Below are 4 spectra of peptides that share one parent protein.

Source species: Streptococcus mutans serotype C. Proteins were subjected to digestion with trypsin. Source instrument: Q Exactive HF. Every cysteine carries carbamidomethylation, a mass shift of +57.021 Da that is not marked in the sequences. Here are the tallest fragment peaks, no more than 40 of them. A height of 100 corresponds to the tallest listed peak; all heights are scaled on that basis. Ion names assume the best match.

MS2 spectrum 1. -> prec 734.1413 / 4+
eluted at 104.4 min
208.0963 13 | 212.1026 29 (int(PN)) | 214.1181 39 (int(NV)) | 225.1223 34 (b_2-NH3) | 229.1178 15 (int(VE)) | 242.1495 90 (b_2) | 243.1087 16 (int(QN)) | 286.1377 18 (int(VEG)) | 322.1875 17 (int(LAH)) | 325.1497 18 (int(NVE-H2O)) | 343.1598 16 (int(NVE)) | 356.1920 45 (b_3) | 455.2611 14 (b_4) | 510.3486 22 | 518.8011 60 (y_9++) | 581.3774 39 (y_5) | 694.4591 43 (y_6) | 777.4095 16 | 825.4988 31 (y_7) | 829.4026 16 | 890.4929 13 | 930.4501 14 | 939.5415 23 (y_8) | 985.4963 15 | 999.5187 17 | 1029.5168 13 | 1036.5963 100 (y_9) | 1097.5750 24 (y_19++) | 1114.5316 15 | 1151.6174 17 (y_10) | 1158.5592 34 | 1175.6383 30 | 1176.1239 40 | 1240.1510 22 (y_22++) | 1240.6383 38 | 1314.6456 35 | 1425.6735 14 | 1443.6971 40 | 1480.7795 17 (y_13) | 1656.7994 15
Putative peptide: IQNVEGVEVTRIN[+0.9840]DLTDPNMLAHLLK
Confidence: 85%
Alternative assignments: -

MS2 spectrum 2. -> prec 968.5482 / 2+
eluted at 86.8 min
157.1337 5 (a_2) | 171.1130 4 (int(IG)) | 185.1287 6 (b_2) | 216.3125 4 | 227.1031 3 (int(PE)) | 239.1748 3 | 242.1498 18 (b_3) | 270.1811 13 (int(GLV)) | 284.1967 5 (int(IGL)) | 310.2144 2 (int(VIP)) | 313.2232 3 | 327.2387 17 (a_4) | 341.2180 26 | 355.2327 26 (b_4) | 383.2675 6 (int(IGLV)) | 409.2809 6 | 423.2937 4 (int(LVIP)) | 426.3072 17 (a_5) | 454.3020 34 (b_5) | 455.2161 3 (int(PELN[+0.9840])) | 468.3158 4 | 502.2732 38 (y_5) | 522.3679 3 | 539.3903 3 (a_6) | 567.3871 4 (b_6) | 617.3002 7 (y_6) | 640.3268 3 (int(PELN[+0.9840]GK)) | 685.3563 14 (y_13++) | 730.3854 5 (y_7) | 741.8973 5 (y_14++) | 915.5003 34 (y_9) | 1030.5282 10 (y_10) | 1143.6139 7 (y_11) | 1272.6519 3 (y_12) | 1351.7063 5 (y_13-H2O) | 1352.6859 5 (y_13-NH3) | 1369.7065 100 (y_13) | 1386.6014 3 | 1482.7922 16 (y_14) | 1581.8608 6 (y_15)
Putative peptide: AIGLVIPELN[+0.9840]GKLDGAAQR
Confidence: 99%
Alternative assignments: -

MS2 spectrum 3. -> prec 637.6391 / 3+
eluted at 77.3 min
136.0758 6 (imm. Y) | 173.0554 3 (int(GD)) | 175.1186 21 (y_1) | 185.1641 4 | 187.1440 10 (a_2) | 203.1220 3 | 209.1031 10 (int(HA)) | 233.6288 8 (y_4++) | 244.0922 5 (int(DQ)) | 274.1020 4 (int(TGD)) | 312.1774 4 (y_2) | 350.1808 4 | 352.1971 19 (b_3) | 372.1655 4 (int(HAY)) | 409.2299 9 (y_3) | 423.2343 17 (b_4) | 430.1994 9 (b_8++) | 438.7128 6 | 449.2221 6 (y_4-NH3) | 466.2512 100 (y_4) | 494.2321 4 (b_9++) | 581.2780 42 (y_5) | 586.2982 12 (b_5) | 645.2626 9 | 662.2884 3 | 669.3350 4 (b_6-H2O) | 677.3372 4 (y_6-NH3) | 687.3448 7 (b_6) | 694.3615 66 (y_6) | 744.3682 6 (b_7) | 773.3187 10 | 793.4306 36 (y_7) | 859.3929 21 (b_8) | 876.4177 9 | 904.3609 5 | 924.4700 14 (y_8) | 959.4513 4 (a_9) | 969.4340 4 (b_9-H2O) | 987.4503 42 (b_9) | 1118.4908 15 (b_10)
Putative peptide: TIHAYTGDQMVLDGPHR
Confidence: 99%
Alternative assignments: -

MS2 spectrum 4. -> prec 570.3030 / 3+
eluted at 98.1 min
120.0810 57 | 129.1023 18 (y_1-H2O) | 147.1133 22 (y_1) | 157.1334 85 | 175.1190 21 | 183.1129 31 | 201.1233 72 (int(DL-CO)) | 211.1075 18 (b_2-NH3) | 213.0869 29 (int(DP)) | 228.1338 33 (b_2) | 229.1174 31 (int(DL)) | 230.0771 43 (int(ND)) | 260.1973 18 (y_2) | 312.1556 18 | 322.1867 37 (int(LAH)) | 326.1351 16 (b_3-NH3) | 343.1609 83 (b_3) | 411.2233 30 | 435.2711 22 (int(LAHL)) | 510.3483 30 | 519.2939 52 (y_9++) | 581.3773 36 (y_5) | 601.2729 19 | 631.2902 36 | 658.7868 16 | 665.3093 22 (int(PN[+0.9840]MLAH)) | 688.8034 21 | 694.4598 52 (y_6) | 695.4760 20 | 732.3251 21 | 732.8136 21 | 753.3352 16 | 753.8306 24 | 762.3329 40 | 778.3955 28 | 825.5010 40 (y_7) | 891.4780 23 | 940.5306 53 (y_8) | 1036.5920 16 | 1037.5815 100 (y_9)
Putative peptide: INDLTDPN[+0.9840]MLAHLLK
Confidence: 98%
Alternative assignments: -

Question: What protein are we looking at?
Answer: Glyceraldehyde-3-phosphate dehydrogenase (gapC, Q8DVV3).

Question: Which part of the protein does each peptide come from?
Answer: IQNVEGVEVTRINDLTDPNMLAHLLK (21-46), INDLTDPNMLAHLLK (32-46), TIHAYTGDQMVLDGPHR (178-194), AIGLVIPELNGKLDGAAQR (218-236).

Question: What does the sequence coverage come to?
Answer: Residue count: 62 covered of 337 total (18%).